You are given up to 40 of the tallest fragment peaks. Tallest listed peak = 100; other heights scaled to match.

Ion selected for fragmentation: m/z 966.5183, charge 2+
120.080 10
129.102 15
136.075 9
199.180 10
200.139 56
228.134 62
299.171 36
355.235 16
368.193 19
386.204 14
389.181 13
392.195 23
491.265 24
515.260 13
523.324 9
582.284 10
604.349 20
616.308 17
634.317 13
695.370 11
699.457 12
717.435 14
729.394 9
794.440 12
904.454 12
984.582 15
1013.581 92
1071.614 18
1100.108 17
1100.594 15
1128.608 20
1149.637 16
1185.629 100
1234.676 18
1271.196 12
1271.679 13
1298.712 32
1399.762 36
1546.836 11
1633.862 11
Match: NIASFTIGDPAQLLVNMK (secure)
Molecular formula: C86H142N22O26S | Calculated monoisotopic mass: 1931.0186 Da | Precursor mass error: +1.8 ppm | Matched intensity: 74% | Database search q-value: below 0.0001 | From protein: Uncharacterized protein (Amuc_1569, B2ULK3) | Location: 83-100 | Taxon: Akkermansia muciniphila | Precursor neutral mass: 1931.022 Da | Order taken from the database: N1-I2, P10-Q12, N16-K18
Peak annotations: 392.195 is y3+ | 491.265 is y4+ | 604.349 is y5+ | 717.435 is y6+ | 1013.581 is y9+ | 1128.608 is y10+ | 1185.629 is y11+ | 1298.712 is y12+ | 1399.762 is y13+ | 1546.836 is y14+ | 1633.862 is y15+ | 228.134 is b2+ | 299.171 is b3+ | 386.204 is b4+ | 634.317 is b6+ | 129.102 is y1-H2O+ | 368.193 is b4-H2O+ | 515.260 is b5-H2O+ | 616.308 is b6-H2O+ | 729.394 is b7-H2O+ | 200.139 is a2+ | 523.324 is internal PAQLL | 120.080 is imm. F
Likely also present: IIQIQADQHTDIDAVYSGDIAAIVGLR/3 at m/z 965.84, with 355.235 is b3+ | 984.582 is y10+ | 1071.614 is y11+ | 1234.676 is y12+

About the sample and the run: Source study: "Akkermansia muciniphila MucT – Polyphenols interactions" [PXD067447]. Organism(s): Akkermansia muciniphila ATCC BAA-835. The sample: strain: MucT (ATCC BAA-835); material: cells; medium: basal medium; treatment: vehicle control; time: 21 h. The peptides result from digestion with trypsin. The peptide ions were fragmented by HCD; the mass spectrometer was Orbitrap Exploris 480.